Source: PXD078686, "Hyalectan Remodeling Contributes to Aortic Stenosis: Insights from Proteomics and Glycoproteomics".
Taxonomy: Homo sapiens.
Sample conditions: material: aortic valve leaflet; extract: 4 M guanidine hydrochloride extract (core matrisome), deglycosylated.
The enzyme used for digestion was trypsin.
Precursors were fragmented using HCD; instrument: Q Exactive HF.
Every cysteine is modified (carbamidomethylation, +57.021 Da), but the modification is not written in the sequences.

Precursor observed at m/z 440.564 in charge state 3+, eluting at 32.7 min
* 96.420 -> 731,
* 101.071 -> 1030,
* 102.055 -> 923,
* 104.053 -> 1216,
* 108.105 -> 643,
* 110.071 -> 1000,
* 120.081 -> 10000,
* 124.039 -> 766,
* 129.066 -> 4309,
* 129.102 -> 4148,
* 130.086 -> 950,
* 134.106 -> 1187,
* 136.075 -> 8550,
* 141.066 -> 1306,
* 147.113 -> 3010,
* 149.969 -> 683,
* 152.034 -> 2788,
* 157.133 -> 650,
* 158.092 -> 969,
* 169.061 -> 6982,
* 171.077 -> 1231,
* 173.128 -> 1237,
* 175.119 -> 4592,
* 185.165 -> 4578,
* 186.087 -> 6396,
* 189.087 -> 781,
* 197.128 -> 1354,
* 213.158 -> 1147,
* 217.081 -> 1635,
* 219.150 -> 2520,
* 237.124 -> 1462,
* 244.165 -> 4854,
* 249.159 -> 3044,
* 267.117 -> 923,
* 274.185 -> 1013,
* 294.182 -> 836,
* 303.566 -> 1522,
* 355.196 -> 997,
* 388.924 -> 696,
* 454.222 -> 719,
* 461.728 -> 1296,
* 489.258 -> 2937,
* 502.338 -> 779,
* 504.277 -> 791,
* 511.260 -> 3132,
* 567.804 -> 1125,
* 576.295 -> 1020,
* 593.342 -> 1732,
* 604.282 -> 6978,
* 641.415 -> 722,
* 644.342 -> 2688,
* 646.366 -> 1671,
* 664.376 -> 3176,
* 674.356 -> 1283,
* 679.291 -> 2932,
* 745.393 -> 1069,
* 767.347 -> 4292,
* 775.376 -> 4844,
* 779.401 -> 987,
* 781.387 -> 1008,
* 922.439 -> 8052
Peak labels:
m/z 101.07: imm Q
m/z 102.06: imm E
m/z 104.05: imm M
m/z 120.08: imm F
m/z 129.10: y1-H2O
m/z 130.09: y1-NH3
m/z 147.11: y1
m/z 158.09: a2
m/z 169.06: b2-NH3
m/z 186.09: b2
m/z 244.17: y2
m/z 355.20: y3-H2O
m/z 461.73: y7++
m/z 511.26: y8++
m/z 567.80: y9++
m/z 644.34: y5
m/z 775.38: y6
m/z 922.44: y7
Putative peptide: GQIVFMN(deam)REPK
Match probability: 98%
Calculated monoisotopic mass: 1318.6704 Da | Share of listed intensity explained: 43% | Backbone bonds with an ion: 7 of 10 | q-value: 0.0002 | Residues the ladder does not order: G1-Q2, N7-E9